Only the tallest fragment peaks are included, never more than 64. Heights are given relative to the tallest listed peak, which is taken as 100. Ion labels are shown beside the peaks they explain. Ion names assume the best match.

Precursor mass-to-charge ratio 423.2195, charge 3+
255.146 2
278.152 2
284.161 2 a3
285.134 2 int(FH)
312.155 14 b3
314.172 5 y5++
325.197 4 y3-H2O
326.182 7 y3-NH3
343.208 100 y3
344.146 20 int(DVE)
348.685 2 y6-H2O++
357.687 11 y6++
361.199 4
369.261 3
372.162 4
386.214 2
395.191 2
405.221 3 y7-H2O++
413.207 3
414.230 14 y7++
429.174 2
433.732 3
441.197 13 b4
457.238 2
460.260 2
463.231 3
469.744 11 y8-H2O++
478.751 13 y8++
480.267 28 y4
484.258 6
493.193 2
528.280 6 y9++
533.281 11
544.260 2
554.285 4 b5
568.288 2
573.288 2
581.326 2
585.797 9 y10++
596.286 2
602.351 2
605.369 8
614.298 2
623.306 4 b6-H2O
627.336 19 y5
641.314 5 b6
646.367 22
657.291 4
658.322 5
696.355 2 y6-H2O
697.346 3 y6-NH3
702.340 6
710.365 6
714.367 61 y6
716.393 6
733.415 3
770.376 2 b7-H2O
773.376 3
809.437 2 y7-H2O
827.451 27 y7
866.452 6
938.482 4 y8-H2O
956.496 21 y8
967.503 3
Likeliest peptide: PDVEISFHPAR
Est. probability: 0.99
PTMs: none; Calculated mass: 1266.6357 Da; Error: +0.8 ppm; Explained intensity: 75%; Measured neutral mass: 1266.637 Da; Specificity: one end was not made by the enzyme

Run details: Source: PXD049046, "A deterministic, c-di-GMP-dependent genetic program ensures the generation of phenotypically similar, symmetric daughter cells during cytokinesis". The biological source of the sample is Myxococcus xanthus. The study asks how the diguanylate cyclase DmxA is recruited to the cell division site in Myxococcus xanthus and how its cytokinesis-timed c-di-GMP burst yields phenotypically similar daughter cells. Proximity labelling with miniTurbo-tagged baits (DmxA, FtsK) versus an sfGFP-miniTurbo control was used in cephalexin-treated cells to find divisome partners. Conditions of this sample: material: cells; treatment: biotin 100 µM and cephalexin 35 µg/ml; time: 4 h; medium: 1% CTT liquid medium; extract: streptavidin enrichment of biotinylated proteins, on-bead tryptic digest. Protease for the digest: trypsin. The fragmentation method was HCD, and the measurements were made on Orbitrap Exploris 480.